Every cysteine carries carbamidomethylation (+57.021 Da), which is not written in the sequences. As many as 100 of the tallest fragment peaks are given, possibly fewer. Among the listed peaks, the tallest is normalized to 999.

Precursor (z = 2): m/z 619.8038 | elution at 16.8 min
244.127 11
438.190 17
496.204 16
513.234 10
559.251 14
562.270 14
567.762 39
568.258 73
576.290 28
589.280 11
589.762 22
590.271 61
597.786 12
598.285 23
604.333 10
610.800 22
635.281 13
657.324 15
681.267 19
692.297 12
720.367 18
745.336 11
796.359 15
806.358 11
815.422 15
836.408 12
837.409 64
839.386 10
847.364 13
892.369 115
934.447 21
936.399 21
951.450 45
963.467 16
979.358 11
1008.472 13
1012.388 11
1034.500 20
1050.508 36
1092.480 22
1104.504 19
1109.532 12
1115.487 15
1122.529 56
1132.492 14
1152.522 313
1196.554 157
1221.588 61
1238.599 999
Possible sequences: no peptide assigned

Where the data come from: Sample origin: Flavobacterium johnsoniae. Enzyme: trypsin. The experiment used timsTOF Pro as its mass spectrometer.